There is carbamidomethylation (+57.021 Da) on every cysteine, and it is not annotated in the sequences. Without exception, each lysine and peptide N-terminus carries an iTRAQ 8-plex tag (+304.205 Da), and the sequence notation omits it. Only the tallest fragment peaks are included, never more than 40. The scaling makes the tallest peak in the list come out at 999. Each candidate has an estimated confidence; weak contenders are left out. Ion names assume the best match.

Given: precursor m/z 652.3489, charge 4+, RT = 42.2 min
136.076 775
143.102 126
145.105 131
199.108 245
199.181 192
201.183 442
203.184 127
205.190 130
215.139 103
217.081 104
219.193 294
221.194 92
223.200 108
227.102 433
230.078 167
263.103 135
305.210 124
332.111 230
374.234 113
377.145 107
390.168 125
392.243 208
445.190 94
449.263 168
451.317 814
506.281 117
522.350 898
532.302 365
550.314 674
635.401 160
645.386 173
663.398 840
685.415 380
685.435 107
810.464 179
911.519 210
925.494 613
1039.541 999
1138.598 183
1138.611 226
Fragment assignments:
* 451.317 = y1
* 522.350 = y2
* 685.415 = y3
* 911.519 = y5
* 392.243 = b1
* 449.263 = b2
* 550.314 = b3
* 663.398 = b4
* 810.464 = b5
* 925.494 = b6
* 1039.541 = b7
* 1138.598 = b8
* 532.302 = b3-H2O
* 645.386 = b4-H2O
* 635.401 = a4
* 199.108 = PE-CO internal
* 215.139 = TL internal
* 217.081 = TD internal
* 227.102 = PE internal
* 230.078 = DN internal
* 263.103 = FD internal
* 377.145 = FDN internal
* 445.190 = LTDD internal
* 136.076 = immonium Y
* 305.210 = cleaved tag
Suggested sequence: SGTLFDNVLLTDDPEYAK - 0.99
Modifications: only the fixed ones
Chemical formula: C103[13C]14H184N26[15N]2O38
Theoretical neutral mass: 2605.3737 Da
Matched intensity: 78%
Cleavages seen: 12 of 17
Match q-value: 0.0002
Observed mass: 2605.366 Da
Residues whose order the peaks leave open: L9-D13, P14-E15

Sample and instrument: This sample is of Arachis hypogaea origin. Proteins were cut into peptides with trypsin. The data come from TripleTOF 5600.